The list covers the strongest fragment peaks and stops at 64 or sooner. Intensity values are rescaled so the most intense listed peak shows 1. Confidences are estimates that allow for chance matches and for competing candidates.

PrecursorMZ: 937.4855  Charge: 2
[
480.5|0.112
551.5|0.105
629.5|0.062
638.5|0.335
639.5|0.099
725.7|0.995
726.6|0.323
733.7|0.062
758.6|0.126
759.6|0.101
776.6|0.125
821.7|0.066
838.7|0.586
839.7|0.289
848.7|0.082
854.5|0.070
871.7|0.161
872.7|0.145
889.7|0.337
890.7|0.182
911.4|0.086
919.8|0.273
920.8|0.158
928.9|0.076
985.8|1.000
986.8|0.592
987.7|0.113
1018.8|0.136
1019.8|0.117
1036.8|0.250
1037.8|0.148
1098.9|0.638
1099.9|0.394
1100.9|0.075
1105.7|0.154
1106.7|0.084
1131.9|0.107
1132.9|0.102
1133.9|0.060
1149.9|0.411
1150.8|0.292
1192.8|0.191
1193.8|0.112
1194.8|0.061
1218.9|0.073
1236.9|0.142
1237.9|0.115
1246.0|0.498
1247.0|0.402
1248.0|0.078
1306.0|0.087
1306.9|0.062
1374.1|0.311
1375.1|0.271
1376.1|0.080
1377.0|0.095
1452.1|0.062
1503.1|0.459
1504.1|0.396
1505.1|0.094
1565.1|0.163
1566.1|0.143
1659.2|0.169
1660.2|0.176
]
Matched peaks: 480.5 y4+; 551.5 y5+; 638.5 y6+; 725.7 y7+; 838.7 y8+; 985.8 y9+; 1098.9 y10+; 1246.0 y11+; 1374.1 y12+; 1503.1 y13+; 1659.2 y15+; 629.5 b6+; 776.6 b7+; 889.7 b8+; 1036.8 b9+; 1149.9 b10+; 1236.9 b11+; 1452.1 b14+; 1565.1 b15+; 821.7 y8-NH3+; 758.6 b7-H2O+; 871.7 b8-H2O+; 1018.8 b9-H2O+; 1131.9 b10-H2O+; 1218.9 b11-H2O+; 1306.0 b12-H2O+; 1377.0 b13-H2O+; 928.9 precursor-H2O++; 639.5 y6+ isotope; 726.6 y7+ isotope; 839.7 y8+ isotope; 890.7 b8+ isotope; 986.8 y9+ isotope; 1037.8 b9+ isotope; 1099.9 y10+ isotope; 1150.8 b10+ isotope; 1237.9 b11+ isotope; 1247.0 y11+ isotope; 1375.1 y12+ isotope; 1504.1 y13+ isotope; 1566.1 b15+ isotope; 1660.2 y15+ isotope
Best hit: SQGVEQFLFISSAGIYK - confident, 99%
Mods: none | Share of listed intensity explained: 83% | Bond coverage: 13 of 16 | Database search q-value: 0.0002 | Measured neutral mass: 1872.956 Da | Residues whose order the peaks leave open: S1-Q2, G3-V4, Y16-K17

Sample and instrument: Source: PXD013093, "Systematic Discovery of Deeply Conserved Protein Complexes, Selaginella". Species of origin: Selaginella moellendorffii. Conditions of this sample: run type: fraction series; material: green tissue; extract: native protein extract, size exclusion chromatography; fraction: SEC fraction 23. Protease: trypsin. Spectra from Orbitrap Fusion Lumos. Fragment m/z values are accurate only to about 0.5.